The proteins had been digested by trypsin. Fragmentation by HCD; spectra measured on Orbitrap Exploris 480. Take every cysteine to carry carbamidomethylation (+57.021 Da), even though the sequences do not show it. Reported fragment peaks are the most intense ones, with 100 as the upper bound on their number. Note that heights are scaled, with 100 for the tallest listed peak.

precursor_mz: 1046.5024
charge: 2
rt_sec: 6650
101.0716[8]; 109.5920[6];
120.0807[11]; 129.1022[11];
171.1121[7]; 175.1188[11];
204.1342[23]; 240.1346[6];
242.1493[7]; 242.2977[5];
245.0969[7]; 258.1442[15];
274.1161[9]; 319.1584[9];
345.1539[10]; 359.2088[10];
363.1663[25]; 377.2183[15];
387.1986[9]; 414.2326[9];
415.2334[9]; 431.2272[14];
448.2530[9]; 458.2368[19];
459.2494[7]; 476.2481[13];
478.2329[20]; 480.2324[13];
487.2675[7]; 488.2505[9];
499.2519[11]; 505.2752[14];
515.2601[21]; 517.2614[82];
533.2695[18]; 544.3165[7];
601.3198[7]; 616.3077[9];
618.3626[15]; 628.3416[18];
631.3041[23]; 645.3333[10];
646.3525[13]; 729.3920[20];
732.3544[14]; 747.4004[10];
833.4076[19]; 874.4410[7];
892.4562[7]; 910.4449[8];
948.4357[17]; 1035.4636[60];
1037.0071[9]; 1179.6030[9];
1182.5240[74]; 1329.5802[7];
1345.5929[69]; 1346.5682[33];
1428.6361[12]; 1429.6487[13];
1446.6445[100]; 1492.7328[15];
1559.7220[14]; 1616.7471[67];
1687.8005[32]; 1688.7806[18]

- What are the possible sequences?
  LGSFAGLTYFSDTTNPTN(deam)GK
Probability correct: 0.98
Runners-up: none in contention

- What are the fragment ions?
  [(120.08, "immonium F"), (129.10, "y1-H2O"), (171.11, "b2"), (204.13, "y2"), (240.13, "b3-H2O"), (242.15, "AGL internal"), (258.14, "b3"), (319.16, "y3"), (363.17, "GSFA internal"), (387.20, "b4-H2O"), (448.25, "a5"), (458.24, "b5-H2O"), (476.25, "b5"), (499.25, "y5-H2O"), (505.28, "a6"), (515.26, "b6-H2O"), (517.26, "y5"), (533.27, "b6"), (618.36, "a7"), (628.34, "b7-H2O"), (631.30, "y6"), (646.35, "b7"), (729.39, "b8-H2O"), (732.35, "y7"), (747.40, "b8"), (833.41, "y8"), (892.46, "b9-H2O"), (948.44, "y9"), (1035.46, "y10"), (1182.52, "y11"), (1345.59, "y12"), (1428.64, "y13-H2O"), (1429.65, "y13-H2O isotope"), (1446.64, "y13"), (1559.72, "y14"), (1616.75, "y15"), (1687.80, "y16")]

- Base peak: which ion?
  Peak at m/z 1446.6445, assigned y13: the last 13 residues (TYFSDTTNPTNGK), charge 1+.

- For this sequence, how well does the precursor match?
  Theory gives m/z 1046.4971; the error is then +5.1 ppm.